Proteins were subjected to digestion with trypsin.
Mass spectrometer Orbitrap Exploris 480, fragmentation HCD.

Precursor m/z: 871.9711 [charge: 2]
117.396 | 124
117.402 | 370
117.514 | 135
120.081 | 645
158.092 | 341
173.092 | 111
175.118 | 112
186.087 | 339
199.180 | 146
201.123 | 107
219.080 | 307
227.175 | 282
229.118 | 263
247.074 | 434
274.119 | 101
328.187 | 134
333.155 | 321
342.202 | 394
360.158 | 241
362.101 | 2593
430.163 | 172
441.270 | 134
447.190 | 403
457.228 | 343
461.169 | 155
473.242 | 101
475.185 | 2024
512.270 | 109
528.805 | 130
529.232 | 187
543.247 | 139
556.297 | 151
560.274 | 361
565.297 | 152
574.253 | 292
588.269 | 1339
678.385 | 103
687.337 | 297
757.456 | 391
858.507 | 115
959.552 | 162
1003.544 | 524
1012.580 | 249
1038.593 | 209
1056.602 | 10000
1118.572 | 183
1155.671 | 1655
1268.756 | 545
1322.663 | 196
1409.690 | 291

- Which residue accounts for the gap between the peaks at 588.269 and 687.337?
  Difference 99.068, in line with valine (V) (residue mass 99.068).

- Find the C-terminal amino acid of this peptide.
  It is arginine (R).

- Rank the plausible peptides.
  DMDLLVPTTPLTSLAR
Confidence in the match: 99%

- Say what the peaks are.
  158.092: y1-NH3, 175.118: y1, 199.180: int(LL-CO), 201.123: int(SL), 219.080: a2, 227.175: int(LL), 229.118: int(DL), 247.074: b2, 342.202: int(DLL), 360.158: int(MDL), 362.101: b3, 441.270: int(DLLV), 447.190: a4, 473.242: int(MDLL), 475.185: b4, 528.805: y10^2, 560.274: a5, 588.269: b5, 687.337: b6, 757.456: y7, 858.507: y8, 959.552: y9, 1038.593: y10-H2O, 1056.602: y10, 1155.671: y11, 1268.756: y12

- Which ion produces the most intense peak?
  What appears at m/z 1056.602 is y10, namely the last 10 residues (PTTPLTSLAR), charge 1+.